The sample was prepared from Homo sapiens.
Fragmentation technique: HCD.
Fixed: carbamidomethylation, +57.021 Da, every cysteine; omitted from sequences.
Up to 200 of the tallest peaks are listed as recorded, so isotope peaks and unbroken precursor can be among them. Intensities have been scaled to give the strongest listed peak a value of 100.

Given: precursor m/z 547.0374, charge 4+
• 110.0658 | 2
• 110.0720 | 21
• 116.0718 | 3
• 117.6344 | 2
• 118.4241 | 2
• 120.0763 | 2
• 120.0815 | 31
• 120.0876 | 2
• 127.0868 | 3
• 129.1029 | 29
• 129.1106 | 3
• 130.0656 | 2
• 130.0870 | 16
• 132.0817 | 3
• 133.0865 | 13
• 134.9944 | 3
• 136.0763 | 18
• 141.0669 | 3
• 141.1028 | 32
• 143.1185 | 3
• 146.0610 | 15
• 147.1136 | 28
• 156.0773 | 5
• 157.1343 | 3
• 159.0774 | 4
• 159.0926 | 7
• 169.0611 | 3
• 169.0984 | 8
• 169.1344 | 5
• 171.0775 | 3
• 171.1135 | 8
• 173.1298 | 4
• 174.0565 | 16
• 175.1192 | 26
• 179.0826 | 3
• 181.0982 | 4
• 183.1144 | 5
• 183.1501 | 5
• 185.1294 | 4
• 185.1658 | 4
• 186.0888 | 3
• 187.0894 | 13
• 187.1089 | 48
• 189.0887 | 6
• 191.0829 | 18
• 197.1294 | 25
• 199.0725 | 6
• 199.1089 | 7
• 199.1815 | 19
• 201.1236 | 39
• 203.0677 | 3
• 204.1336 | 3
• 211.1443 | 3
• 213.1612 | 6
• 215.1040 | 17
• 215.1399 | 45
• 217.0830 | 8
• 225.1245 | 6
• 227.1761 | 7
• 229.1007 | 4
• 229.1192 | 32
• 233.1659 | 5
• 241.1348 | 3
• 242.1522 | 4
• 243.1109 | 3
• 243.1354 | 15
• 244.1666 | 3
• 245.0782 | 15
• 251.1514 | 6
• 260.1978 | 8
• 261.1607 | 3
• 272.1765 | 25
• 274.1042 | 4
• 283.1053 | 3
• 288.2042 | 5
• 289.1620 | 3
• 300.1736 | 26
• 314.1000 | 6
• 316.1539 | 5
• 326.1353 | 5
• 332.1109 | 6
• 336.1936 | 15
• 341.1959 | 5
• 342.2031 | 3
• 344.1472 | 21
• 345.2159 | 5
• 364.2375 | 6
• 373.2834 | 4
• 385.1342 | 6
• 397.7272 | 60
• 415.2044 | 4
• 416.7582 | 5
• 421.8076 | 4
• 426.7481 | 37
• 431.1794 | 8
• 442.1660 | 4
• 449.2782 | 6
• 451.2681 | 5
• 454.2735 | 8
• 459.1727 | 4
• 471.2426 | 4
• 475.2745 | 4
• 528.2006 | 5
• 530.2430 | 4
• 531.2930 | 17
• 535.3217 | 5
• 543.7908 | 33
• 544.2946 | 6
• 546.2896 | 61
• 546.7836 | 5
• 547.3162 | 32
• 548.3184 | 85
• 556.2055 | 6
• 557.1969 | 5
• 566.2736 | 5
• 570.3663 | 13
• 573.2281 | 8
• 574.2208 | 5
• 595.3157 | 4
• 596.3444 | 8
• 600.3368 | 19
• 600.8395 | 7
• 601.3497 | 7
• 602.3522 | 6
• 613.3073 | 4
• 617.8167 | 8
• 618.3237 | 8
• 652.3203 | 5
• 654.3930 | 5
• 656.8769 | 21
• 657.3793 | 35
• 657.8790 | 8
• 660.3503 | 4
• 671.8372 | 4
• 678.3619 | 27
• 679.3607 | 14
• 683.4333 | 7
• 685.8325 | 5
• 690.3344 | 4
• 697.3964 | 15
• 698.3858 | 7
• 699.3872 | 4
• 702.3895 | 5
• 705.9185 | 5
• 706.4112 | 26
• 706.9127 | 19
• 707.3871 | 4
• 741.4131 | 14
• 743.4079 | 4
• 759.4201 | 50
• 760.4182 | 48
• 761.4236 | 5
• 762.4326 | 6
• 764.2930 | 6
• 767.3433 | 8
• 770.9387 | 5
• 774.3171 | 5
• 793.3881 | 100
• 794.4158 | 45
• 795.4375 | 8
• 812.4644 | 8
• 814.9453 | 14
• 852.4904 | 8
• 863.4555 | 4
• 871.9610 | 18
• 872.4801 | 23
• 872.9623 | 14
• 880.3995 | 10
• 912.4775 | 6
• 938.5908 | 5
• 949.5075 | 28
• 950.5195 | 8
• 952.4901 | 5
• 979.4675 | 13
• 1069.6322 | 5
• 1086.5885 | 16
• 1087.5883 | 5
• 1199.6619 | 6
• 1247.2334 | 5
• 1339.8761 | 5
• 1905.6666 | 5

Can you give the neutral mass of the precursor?
2184.120 Da. Working: subtract the proton mass 1.00728 from the m/z, then multiply by 4.

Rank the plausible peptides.
VEDVDSEVILHHEYFLLK (near certain, 99%)

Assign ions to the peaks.
m/z 397.7272: y(6)-H2O^2
m/z 201.1236: a(2)
m/z 543.7908: y(8)^2
m/z 229.1192: b(2)
m/z 120.0815: imm(F)
m/z 129.1029: y(1)-H2O
m/z 147.1136: y(1)
m/z 949.5075: y(7)
m/z 706.4112: y(11)^2
m/z 344.1472: b(3)
m/z 656.8769: y(10)^2
m/z 110.0720: imm(H)
m/z 600.3368: y(9)^2
m/z 706.9127: y(11)^2 13C
m/z 871.9610: y(14)^2
m/z 136.0763: imm(Y)
m/z 130.0870: y(1)-NH3
m/z 1086.5885: y(8)
m/z 812.4644: y(6)
m/z 260.1978: y(2)
m/z 431.1794: int VDSE
m/z 795.4375: y(6)-NH3
m/z 600.8395: y(9)^2 13C
m/z 364.2375: int ILH
m/z 544.2946: y(8)^2 13C
m/z 332.1109: int DSE
m/z 1199.6619: y(9)
m/z 314.1000: int DSE-H2O
m/z 326.1353: b(3)-H2O
m/z 770.9387: y(12)^2
m/z 316.1539: a(3)
m/z 1087.5883: y(8) 13C
m/z 774.3171: b(7)
m/z 863.4555: y(14)-NH3^2
m/z 373.2834: y(3)
m/z 459.1727: int EDVD
m/z 342.2031: int EVI

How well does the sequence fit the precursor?
Theory gives m/z 547.0348; the error is then +4.7 ppm.

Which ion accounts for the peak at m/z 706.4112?
m/z 706.4112 is y(11)^2: the last 11 residues (VILHHEYFLLK), charge 2+.